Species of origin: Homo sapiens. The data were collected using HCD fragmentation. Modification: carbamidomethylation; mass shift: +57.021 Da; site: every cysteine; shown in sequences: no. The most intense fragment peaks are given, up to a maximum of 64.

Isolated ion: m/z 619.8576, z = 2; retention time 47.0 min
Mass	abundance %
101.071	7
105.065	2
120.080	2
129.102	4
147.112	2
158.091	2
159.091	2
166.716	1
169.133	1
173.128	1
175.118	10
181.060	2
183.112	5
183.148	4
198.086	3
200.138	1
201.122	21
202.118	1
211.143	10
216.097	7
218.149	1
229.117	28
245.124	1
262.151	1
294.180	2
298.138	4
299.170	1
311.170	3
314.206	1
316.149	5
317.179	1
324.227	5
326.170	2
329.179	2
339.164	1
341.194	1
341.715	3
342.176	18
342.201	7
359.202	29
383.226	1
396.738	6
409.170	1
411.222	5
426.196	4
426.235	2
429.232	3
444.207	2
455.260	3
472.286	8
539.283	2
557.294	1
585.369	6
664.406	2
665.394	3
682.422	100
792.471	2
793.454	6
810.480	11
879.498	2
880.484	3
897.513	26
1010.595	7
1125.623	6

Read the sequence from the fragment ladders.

Precursor m/z = 619.8576, charge = 2+, neutral mass = 1237.701 Da.

Take water plus a proton (19.018) as the start and read the y series from the C-terminus:
y1 175.118: +156.100 = R
y2 262.151: +87.033 = S
y3 359.202: +97.051 = P
y4 472.286: +113.084 = L/I
y5 585.369: +113.083 = L/I
y6 682.422: +97.053 = P
y7 810.480: +128.058 = Q
y8 897.513: +87.033 = S
y9 1010.595: +113.082 = L/I
y10 1125.623: +115.028 = D
Mass difference, last y ion to MH+: 113.08 = L/I

b fragments, read from the N-terminus, starting with one proton (1.007):
b2 229.117: +228.110 = a gap that could be D + L/I, or E + V, or M + P
b3 342.201: +113.084 = L/I
b4 429.232: +87.031 = S
b5 557.294: +128.062 = Q

We match the spectrum to LDLSQPLLPSR, calculated mass 1237.703 Da. Note that the steps do not separate L from I.

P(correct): 0.99
Annotation:
101.071	Imm-Q
158.091	y1-NH3
175.118	y1
183.148	int PL-CO
198.086	int SQ-H2O
201.122	a2
211.143	int PL
216.097	int SQ
229.117	b2
245.124	y2-NH3
262.151	y2
298.138	int DLS-H2O
311.170	int LSQ-H2O
314.206	a3
316.149	int DLS
324.227	int PLL
329.179	int LSQ
341.194	y3-H2O
341.715	y6++
342.176	y3-NH3
342.201	b3
359.202	y3
396.738	y7-H2O++
411.222	b4-H2O
426.235	int LSQP
429.232	b4
444.207	int DLSQ
455.260	y4-NH3
472.286	y4
539.283	b5-H2O
557.294	b5
585.369	y5
664.406	y6-H2O
665.394	y6-NH3
682.422	y6
792.471	y7-H2O
793.454	y7-NH3
810.480	y7
879.498	y8-H2O
880.484	y8-NH3
897.513	y8
1010.595	y9
1125.623	y10